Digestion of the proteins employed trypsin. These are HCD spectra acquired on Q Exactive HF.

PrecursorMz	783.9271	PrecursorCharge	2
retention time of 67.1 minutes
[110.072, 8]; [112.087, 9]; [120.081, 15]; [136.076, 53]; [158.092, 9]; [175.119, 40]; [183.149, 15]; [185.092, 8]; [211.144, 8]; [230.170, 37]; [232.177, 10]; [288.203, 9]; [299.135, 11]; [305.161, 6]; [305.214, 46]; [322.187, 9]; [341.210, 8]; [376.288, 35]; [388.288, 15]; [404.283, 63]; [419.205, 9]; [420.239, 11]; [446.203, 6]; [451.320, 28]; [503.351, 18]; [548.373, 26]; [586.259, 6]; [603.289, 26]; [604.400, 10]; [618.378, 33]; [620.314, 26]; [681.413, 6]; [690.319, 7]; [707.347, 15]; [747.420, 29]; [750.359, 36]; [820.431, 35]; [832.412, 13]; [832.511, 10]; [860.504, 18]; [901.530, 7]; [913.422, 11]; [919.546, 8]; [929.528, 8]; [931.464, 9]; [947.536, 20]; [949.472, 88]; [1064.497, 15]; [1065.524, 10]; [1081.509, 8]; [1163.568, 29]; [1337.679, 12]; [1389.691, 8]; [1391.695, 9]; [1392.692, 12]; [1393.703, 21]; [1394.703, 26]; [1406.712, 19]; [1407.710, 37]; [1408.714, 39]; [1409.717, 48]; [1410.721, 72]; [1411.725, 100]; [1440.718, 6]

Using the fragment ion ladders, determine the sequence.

Precursor (2+) at m/z 783.9271: neutral mass 1565.840 Da.

y series, read from the C-terminus, beginning at water plus a proton (19.018):
y1 175.119: +156.101 = R
y2 322.187: +147.068 = F
y ion 620.314: +298.127 = a gap, not read here
y ion 707.347: +87.033 = S
y ion 820.431: +113.084 = L/I
y ion 949.472: +129.041 = E
y ion 1064.497: +115.025 = D
y ion 1163.568: +99.071 = V
The whole peptide (MH+) lies 403.28 above the last y ion, matching V with the terminal +304.21

b ions read from the N-terminal end; the starting point is a proton (1.007):
b1 404.283: +403.276 = V with the terminal +304.21
b2 503.351: +99.068 = V
b3 618.378: +115.027 = D
b4 747.420: +129.042 = E
b5 860.504: +113.084 = L/I
b6 947.536: +87.032 = S

Reading, N- to C-terminus: [TMTpro]-VVDELS<298.127>FR (unresolved stretches are given as masses). L = Leu or Ile.

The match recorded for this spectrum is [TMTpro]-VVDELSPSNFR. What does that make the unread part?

PSN weighs 298.128, for the gap of 298.127.
Peptide mass: 1565.837 Da (calculated).

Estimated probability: 0.99
Fragment assignments: 949.472 is y8, 404.283 is b1, 305.214 is whole tag, 175.119 is y1, 820.431 is y7, 376.288 is a1, 618.378 is b3, 747.420 is b4, 1163.568 is y10, 620.314 is y5, 603.289 is y5-17, 947.536 is b6, 503.351 is b2, 860.504 is b5, 120.081 is imm(F), 1064.497 is y9, 707.347 is y6, 299.135 is PSN internal, 832.511 is a5, 322.187 is y2, 931.464 is y8-18, 419.205 is y3-17, 112.087 is imm(R-17), 158.092 is y1-17, 185.092 is SP internal, 919.546 is a6, 929.528 is b6-18, 690.319 is y6-17, 305.161 is y2-17, 446.203 is PSNF internal